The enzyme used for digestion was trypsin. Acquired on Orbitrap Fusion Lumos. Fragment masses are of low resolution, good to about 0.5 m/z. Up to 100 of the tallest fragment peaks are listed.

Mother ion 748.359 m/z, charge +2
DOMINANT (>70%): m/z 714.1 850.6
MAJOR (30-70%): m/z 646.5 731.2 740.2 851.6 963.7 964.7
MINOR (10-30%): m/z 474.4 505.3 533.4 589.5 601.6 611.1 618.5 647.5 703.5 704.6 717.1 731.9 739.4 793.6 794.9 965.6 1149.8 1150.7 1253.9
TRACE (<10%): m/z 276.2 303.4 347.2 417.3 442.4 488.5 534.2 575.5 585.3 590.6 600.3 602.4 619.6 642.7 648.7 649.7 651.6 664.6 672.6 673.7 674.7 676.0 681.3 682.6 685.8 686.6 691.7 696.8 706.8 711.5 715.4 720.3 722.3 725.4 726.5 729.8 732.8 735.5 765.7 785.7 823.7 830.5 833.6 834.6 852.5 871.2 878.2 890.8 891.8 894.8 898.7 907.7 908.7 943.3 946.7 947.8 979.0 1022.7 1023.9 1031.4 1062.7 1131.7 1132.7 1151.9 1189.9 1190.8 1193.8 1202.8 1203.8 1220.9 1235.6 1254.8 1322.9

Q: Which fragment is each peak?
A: 850.6 [y7], 963.7 [y8], 646.5 [b6], 964.7 [y8 M+1], 851.6 [y7 M+1], 703.5 [y6], 739.4 [p-H2O++], 589.5 [y5], 793.6 [b7], 533.4 [b5], 1149.8 [y9], 611.1 [y10++], 647.5 [b6 M+1], 474.4 [y4], 505.3 [a5], 618.5 [a6], 1202.8 [y10-H2O], 833.6 [y7-NH3], 534.2 [b5 M+1], 590.6 [y5 M+1], 1022.7 [b9], 347.2 [b4], 1132.7 [y9-NH3], 1131.7 [y9-H2O], 303.4 [y2], 834.6 [y7-NH3 M+1], 1193.8 [b11], 907.7 [b8], 1062.7 [b10-NH3], 417.3 [y3], 276.2 [b3]

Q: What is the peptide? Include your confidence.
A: GFAAWLFNDGNQR
Probability: 0.99
Competing matches: none close

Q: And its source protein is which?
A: Cupin type-1 domain-containing protein (SELMODRAFT_271983, D8SXY6), residues 141 to 153 (not unique: other genes encoding it, 1).

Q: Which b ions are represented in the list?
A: b3, b4, b5, b6, b7, b8, b9 and b11.

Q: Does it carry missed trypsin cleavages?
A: Count: 0.